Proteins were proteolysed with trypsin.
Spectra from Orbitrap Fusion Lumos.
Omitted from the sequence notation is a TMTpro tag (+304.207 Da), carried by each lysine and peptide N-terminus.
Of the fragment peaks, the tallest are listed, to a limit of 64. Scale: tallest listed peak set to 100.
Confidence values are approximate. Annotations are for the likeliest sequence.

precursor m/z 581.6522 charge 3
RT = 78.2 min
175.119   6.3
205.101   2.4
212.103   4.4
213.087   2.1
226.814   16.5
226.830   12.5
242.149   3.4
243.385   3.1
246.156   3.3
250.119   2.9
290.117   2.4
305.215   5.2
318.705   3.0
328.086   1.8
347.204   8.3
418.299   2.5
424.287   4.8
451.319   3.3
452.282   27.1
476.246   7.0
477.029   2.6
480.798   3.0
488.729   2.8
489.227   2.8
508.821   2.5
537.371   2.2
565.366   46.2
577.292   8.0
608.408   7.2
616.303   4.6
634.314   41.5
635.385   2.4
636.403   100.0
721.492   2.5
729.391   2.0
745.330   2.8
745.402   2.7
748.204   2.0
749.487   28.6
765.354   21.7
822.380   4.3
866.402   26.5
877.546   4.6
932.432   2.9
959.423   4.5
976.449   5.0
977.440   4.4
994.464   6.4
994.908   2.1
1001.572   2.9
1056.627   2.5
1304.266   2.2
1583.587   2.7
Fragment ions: 175.12 y1 +R, 246.16 y2 +A, 347.20 y3 +T, 476.25 y4 +E, 577.29 y5 +T, 634.31 y6 +G, 765.35 y7 +M, 866.40 y8 +T, 994.46 y9 +Q, 452.28 b1 +F, 565.37 b2 +L, 636.40 b3 +A, 749.49 b4 +L, 877.55 b5 +Q, 616.30 y6-H2O, 976.45 y9-H2O, 977.44 y9-NH3, 488.73 y9-H2O++, 424.29 a1, 537.37 a2, 608.41 a3, 721.49 a4, 242.15 int(LQ), 290.12 int(TMG), 305.22 tag ion, 489.23 y9-H2O++ M+1
Call: FLALQTMGTETAR
Confidence: 99%
Modified residues: only the fixed ones
Formula: C70[13C]7H128N18[15N]2O23S
Error: -0.6 ppm
Explained intensity: 80%
Bonds covered: 12 of 12
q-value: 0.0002
Neutral mass: 1741.935 Da